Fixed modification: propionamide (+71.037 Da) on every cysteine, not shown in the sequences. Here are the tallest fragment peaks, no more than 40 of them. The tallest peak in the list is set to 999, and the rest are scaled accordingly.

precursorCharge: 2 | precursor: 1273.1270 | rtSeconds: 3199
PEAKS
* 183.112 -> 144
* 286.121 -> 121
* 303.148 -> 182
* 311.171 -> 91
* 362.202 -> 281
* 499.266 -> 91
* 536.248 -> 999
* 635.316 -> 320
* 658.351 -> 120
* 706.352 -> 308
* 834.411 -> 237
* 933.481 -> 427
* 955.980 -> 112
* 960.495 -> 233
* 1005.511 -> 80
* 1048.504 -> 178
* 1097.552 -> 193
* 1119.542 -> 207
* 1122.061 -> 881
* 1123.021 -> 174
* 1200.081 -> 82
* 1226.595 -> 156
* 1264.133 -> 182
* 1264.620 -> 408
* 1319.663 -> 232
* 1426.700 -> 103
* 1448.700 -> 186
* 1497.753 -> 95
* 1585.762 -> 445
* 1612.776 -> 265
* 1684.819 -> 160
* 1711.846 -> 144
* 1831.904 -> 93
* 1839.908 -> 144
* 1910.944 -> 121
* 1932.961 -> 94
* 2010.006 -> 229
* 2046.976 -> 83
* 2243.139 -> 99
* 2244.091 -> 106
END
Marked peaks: 286.121 (b2-NH3), 303.148 (b2), 311.171 (PVN internal), 362.202 (y3), 499.266 (b4), 536.248 (y4), 635.316 (y5), 658.351 (PVNTFV internal), 706.352 (y6), 834.411 (y7), 933.481 (y8), 955.980 (b17++), 960.495 (b8), 1005.511 (b18++), 1048.504 (y9), 1097.552 (b9), 1119.542 (y10), 1122.061 (y20++), 1200.081 (b21++), 1226.595 (b10), 1264.133 (prec-H2O++), 1264.620 (prec-NH3++), 1319.663 (y12), 1426.700 (b12), 1448.700 (y13), 1497.753 (b13), 1585.762 (y14), 1612.776 (b14), 1684.819 (y15), 1711.846 (b15), 1831.904 (y16), 1839.908 (b16), 1910.944 (b17), 1932.961 (y17), 2010.006 (b18), 2046.976 (y18), 2243.139 (y20)
Suggested sequence: CKPVNTFVHESLADVQAVCSQK
How sure: almost certain, 99%
Alternative assignments: none found
Mods: only the fixed ones
Calculated mass: 2544.2465 Da
Bond coverage: 17 of 21
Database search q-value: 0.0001
Precursor neutral mass: 2544.239 Da
Stretches of unproven order: C1-K2, P3-V4, S11-L12, S20-Q21

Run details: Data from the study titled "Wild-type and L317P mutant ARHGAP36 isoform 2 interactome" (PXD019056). Sampled organism(s): Mus musculus. Recorded for this sample: strain: NIH-3T3; material: fibroblast cells; treatment: retroviral transduction of ARHGAP36-LAP; time: 24 hours after transduction; medium: DMEM with 10% calf serum; extract: LAP tandem affinity purification (anti-GFP and S-protein beads), on-bead digest. The protease used was trypsin.